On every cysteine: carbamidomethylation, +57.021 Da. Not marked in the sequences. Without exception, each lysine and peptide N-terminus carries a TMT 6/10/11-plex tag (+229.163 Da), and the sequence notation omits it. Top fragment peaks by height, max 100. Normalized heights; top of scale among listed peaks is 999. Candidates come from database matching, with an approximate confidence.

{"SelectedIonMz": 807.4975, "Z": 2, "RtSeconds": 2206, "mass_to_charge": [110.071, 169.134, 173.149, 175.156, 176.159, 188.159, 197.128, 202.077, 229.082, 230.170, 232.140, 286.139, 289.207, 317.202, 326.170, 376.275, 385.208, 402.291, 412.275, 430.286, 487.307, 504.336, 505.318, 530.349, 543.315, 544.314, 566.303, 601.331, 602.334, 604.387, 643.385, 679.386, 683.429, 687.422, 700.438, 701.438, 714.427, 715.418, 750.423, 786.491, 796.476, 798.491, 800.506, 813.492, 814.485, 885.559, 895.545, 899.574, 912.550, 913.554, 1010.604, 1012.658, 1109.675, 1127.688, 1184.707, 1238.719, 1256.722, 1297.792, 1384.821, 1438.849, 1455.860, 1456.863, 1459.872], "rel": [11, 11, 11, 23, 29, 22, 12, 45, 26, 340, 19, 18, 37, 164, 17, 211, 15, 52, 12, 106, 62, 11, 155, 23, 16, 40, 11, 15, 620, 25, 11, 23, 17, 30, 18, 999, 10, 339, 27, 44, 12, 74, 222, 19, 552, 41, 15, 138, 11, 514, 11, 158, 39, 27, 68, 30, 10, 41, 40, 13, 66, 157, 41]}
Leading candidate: SLGDIVVPVEK
Probability correct: 0.99
Could also be: -
Mods: only the fixed ones
Molecular formula: C68[13C]8H130N14[15N]2O21
Backbone bonds with an ion: 10 of 10
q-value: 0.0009
Observed mass: 1612.980 Da
Cleavage: one end was not made by the enzyme
Residues the ladder does not order: none
Ion assignments: 169.134 int VP-CO, 197.128 int VP, 230.170 intact tag, 286.139 int LGD, 289.207 a1, 317.202 b1, 326.170 int PVE, 376.275 y1, 385.208 int GDIV, 402.291 a2, 412.275 b2-H2O, 430.286 b2, 487.307 b3, 505.318 y2, 602.334 b4, 604.387 y3, 683.429 y4-H2O, 687.422 a5, 701.438 y4, 715.418 b5, 786.491 a6, 796.476 b6-H2O, 798.491 p-H2O++, 800.506 y5, 814.485 b6, 885.559 a7, 895.545 b7-H2O, 899.574 y6, 913.554 b7, 1010.604 b8, 1012.658 y7, 1109.675 b9, 1127.688 y8, 1184.707 y9, 1238.719 b10, 1297.792 y10

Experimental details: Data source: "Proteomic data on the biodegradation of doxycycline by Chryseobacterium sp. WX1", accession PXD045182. Material from Chryseobacterium sp. P567 was analysed. Recorded for this sample: strain: WX1; material: cells; time: 24 h; medium: doxycycline degradation medium. The protease used was trypsin. Instrument used: Orbitrap Exploris 480. Fragmentation used: HCD.